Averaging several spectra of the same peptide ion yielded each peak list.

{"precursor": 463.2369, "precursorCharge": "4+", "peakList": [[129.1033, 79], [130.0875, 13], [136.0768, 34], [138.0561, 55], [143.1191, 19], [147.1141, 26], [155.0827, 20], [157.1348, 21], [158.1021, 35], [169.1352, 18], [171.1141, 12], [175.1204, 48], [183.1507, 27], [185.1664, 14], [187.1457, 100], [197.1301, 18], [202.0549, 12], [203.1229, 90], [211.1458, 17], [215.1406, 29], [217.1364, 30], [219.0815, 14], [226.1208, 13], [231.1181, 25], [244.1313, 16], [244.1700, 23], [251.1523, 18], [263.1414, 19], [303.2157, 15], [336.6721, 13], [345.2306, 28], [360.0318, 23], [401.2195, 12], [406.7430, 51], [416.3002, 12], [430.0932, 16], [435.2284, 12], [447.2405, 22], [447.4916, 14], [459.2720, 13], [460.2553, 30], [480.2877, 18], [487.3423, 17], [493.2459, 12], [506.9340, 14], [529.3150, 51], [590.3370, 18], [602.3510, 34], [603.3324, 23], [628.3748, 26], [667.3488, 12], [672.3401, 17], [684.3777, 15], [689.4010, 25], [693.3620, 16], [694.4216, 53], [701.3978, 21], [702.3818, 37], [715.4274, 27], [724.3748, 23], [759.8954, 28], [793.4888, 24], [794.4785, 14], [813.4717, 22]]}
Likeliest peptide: AM[+15.9949]LANMRDELSDALKR
Conf.: 99%
Modified residues: oxidation on M2
Formula: C75H132N24O26S2
Backbone bonds with an ion: 9 of 15
Protein's organism: Escherichia coli
Residues the ladder does not order: A1-M2, M6-L10, S11-D12
Ion assignments: 155.08 [b2-CH4SO+] | 175.12 [y1+] | 219.08 [b2+] | 244.17 [y4++] | 303.22 [y2+] | 416.30 [y3+] | 447.24 [parent-CH4SO++++] | 447.49 [parent-CH4SO++++ 13C] | 487.34 [y4+] | 506.93 [y13+++] | 667.35 [y11++] | 689.40 [y6+] | 724.37 [y12++] | 759.90 [y13++]

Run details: The sample material stems from Escherichia coli. Peptides were fragmented with HCD.